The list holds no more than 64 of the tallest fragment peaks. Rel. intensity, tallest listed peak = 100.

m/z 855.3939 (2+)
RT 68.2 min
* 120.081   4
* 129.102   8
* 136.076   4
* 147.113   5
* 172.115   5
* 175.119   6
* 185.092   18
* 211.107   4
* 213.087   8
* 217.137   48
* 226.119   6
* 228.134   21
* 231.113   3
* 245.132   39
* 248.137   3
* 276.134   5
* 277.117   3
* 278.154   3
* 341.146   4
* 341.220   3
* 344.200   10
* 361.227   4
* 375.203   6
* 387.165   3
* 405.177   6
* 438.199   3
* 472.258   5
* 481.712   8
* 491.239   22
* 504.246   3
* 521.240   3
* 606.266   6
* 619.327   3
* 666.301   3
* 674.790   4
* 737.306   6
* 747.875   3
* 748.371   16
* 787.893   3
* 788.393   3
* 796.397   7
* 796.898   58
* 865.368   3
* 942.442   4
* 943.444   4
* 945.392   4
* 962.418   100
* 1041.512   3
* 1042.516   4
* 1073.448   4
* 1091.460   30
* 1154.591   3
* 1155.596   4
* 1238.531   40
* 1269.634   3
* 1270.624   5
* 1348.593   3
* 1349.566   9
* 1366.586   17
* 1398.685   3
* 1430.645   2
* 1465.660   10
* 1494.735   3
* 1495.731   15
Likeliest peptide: MIVQFEPQMDGC[Carbamidomethyl]VR 99%
Mods: carbamidomethylation on C12 | Chemical formula: C72H116N20O22S3 | Theoretical neutral mass: 1708.7735 Da | Explained intensity: 69% | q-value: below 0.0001 | Protein: Sex hormone-binding globulin (shbg, Q5MNV9) | Species: Dicentrarchus labrax | Measured neutral mass: 1708.773 Da
Peak assignments: 175.119 [y(1)] | 491.239 [y(4)] | 606.266 [y(5)] | 737.306 [y(6)] | 865.368 [y(7)] | 962.418 [y(8)] | 481.712 [y(8)^2] | 1091.460 [y(9)] | 1238.531 [y(10)] | 1366.586 [y(11)] | 1465.660 [y(12)] | 245.132 [b(2)] | 344.200 [b(3)] | 472.258 [b(4)] | 619.327 [b(5)] | 748.371 [b(6)] | 945.392 [y(8)-NH3] | 1073.448 [y(9)-H2O] | 1349.566 [y(11)-NH3] | 674.790 [y(11)-H2O^2] | 217.137 [a(2)] | 226.119 [PQ internal] | 228.134 [VQ internal] | 248.137 [QF-CO internal] | 276.134 [QF internal] | 277.117 [FE internal] | 341.220 [IVQ internal] | 375.203 [VQF internal] | 387.165 [QFE-H2O internal] | 405.177 [QFE internal] | 504.246 [VQFE internal] | 120.081 [imm F]

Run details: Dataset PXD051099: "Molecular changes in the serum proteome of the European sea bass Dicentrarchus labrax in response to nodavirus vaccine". In terms of species, the sample is from Dicentrarchus labrax. Sample details: material: blood serum. The sample was digested using trypsin. Instrument used: Orbitrap Exploris 480.